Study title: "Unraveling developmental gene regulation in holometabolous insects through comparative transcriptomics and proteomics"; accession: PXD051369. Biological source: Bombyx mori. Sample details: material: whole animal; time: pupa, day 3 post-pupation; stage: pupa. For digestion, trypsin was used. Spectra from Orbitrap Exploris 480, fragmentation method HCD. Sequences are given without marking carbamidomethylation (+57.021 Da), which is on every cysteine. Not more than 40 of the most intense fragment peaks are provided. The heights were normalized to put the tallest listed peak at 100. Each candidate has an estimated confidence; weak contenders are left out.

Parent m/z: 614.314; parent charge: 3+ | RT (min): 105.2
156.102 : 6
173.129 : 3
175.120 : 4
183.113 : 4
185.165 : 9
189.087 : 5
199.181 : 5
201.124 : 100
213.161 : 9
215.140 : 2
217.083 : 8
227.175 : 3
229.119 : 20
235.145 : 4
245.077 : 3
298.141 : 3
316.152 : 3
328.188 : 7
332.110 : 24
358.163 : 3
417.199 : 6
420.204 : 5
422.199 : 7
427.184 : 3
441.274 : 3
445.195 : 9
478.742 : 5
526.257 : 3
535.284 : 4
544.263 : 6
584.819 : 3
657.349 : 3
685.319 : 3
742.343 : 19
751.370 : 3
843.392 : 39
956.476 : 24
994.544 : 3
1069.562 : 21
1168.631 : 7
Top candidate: DISEDIVLITGAGHGMGR
Estimated confidence: 99%
PTMs: none | Cleavages seen: 11 of 17 | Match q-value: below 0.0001 | From protein: Short-chain dehydrogenase/reductase 3 (A0A8R2G730) | Neutral mass: 1839.920 Da | Stretches of unproven order: D1-I2, D5-I6, A12-H14, G15-G17
What each peak is:
| m/z | ion |
|---|---|
| 201.12 | a2 |
| 843.39 | y9 |
| 332.11 | int. SED |
| 956.48 | y10 |
| 1069.56 | y11 |
| 229.12 | b2 |
| 742.34 | y8 |
| 445.20 | b4 |
| 185.17 | int. IV-CO |
| 213.16 | int. IV |
| 217.08 | int. SE |
| 328.19 | int. DIV |
| 1168.63 | y12 |
| 422.20 | y9^2 |
| 417.20 | a4 |
| 199.18 | int. LI-CO |
| 420.20 | y4 |
| 189.09 | int. SE-CO |
| 478.74 | y10^2 |
| 535.28 | y11^2 |
| 175.12 | y1 |
| 685.32 | y7 |
| 298.14 | b3-H2O |
| 584.82 | y12^2 |
| 427.18 | b4-H2O |
| 358.16 | int. EDI |
| 245.08 | int. ED |
| 316.15 | b3 |
| 441.27 | int. DIVL |
| 227.18 | int. LI |
| 215.14 | int. IT |